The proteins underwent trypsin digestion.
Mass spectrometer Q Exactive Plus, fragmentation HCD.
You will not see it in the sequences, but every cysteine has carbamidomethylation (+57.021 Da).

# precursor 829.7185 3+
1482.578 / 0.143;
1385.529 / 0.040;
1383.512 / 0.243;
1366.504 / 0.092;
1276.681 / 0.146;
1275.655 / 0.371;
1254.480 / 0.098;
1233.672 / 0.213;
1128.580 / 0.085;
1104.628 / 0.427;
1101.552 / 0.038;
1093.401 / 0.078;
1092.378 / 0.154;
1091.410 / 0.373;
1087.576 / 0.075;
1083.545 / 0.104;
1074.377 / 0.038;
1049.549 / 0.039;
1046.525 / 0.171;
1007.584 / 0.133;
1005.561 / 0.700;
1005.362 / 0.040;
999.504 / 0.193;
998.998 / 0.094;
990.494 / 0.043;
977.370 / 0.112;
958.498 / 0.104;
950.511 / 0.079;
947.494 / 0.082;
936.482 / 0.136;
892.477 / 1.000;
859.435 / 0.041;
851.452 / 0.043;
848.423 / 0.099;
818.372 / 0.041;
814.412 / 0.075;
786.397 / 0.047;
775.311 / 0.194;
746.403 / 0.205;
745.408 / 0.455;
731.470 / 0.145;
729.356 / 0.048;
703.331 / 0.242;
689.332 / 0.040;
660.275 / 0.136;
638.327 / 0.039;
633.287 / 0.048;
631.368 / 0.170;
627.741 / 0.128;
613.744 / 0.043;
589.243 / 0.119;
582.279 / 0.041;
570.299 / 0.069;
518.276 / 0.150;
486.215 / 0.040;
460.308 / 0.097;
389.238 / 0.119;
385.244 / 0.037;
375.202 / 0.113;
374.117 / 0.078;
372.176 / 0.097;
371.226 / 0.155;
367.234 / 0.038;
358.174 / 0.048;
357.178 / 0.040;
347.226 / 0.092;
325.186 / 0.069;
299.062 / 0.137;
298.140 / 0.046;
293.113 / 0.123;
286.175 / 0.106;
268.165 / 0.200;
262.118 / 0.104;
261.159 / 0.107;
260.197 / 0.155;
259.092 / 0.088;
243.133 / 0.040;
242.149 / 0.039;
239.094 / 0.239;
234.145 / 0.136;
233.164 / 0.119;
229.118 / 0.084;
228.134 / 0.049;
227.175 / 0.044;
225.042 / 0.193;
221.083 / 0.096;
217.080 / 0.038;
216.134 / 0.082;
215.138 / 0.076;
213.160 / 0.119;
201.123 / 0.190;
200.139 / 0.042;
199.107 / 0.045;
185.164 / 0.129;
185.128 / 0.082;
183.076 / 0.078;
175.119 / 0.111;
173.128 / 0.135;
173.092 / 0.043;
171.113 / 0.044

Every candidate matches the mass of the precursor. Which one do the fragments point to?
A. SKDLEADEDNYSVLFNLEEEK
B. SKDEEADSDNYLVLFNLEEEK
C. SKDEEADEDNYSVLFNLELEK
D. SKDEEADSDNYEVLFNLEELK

SKDEEADSDNYEVLFNLEELK, listed as D.

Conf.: 0.99
Peak annotations: y2 = 260.197, y3 = 389.238, y4 = 518.276, y5 = 631.368, y6 = 745.408, y7 = 892.477, y8 = 1005.561, y9 = 1104.628, y10 = 1233.672, b2 = 216.134, b5 = 589.243, b7 = 775.311, b9 = 977.370, b10 = 1091.410, b11 = 1254.480, b11++ = 627.741, b12 = 1383.512, b13 = 1482.578, y3-H2O = 371.226, b2-NH3 = 199.107, b10-NH3 = 1074.377, int(VL-CO) = 185.164, int(NL-CO) = 200.139, int(EV-CO) = 201.123, int(VL) = 213.160, int(LE-CO) = 215.138, int(NL) = 228.134, int(EV) = 229.118, int(LF-CO) = 233.164, int(LE) = 243.133, int(EE) = 259.092, int(LF) = 261.159, int(FN) = 262.118, int(YE) = 293.113, int(NLE) = 357.178, int(LEE) = 372.176, int(DEE) = 374.117, int(LFN) = 375.202, int(NLEE) = 486.215